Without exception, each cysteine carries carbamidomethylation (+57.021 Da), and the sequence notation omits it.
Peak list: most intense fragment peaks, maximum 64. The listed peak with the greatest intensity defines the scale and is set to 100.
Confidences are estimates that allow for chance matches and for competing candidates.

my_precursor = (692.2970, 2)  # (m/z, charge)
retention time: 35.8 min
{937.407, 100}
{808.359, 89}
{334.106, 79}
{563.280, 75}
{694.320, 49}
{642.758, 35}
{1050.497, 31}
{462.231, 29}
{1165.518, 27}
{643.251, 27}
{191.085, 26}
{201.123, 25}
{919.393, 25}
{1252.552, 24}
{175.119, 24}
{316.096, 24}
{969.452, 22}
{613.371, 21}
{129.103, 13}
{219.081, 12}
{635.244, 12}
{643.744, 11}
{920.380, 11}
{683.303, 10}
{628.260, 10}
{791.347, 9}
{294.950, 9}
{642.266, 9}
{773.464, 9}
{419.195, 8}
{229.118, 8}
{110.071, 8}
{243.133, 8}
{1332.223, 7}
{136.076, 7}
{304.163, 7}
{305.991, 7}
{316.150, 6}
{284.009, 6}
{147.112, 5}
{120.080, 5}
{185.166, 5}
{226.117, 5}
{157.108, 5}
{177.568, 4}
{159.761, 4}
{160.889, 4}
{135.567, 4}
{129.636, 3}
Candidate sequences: {"MSDLENMTSAER": 0.99}
Modified residues: none
Elemental formula: C53H90N16O23S2
Calculated mass: 1382.5806 Da
Error: -0.8 ppm
Intensity explained: 71%
Backbone bonds with an ion: 10 of 11
Taxon: Homo sapiens
Precursor neutral mass: 1382.579 Da
Interpreted peaks: 937.407 y(8), 808.359 y(7), 334.106 b(3), 563.280 y(5), 694.320 y(6), 1050.497 y(9), 462.231 y(4), 1165.518 y(10), 191.085 a(2), 201.123 int DL-CO, 919.393 y(8)-H2O, 1252.552 y(11), 175.119 y(1), 316.096 b(3)-H2O, 219.081 b(2), 920.380 y(8)-NH3, 229.118 int DL, 243.133 int LE, 304.163 y(2), 316.150 int SDL, 157.108 y(1)-H2O

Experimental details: Sample organism: Homo sapiens. Acquired with HCD fragmentation.